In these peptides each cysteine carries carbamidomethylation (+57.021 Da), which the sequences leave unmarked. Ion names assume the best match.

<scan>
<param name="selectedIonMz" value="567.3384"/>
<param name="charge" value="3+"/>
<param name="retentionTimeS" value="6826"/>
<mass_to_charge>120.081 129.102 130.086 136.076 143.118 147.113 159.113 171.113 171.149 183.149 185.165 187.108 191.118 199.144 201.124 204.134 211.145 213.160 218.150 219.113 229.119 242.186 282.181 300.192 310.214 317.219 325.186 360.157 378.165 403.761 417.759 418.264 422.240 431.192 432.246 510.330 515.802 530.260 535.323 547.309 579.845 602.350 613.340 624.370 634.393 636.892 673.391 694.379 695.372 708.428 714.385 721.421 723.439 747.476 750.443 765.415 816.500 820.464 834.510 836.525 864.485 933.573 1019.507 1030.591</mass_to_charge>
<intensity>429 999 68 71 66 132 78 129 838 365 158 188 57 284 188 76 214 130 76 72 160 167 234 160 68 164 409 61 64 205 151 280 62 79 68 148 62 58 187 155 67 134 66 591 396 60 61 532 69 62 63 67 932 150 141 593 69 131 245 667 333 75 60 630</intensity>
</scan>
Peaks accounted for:
120.081 → immonium F
129.102 → y1-H2O
130.086 → y1-NH3
147.113 → y1
159.113 → y3^2+
201.124 → y2-NH3
218.150 → y2
300.192 → y3-NH3
317.219 → y3
360.157 → internal FET-H2O
378.165 → internal FET
418.264 → y4
547.309 → y5
624.370 → b6
694.379 → y6
723.439 → b7
765.415 → y7
836.525 → b8
864.485 → y8
Sequence: KPLLGDVIVAFETVAK
ID confidence: confident, 99%
Competing matches: -
PTMs: none; Precursor error: +0.8 ppm; Bonds covered: 10 of 15; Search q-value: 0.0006; Protein: Endoribonuclease YbeY (ybeY, A0A3G8M344); Position in protein: 81-96; Residues the ladder does not order: K1-D6
Likely interfering peptide: VVLDLKPLFAGIDLGK (3+, m/z 566.68): b2 199.144, y2 204.134, y4 432.246, y6 602.350, y7 673.391, y10 1030.591

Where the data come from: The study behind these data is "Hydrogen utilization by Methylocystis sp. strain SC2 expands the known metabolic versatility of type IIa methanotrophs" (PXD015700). Taxon: Methylocystis hydrogenophila. Conditions of this sample: strain: SC2; material: cells. Enzyme used for proteolysis: trypsin. The measurements were made on Q Exactive.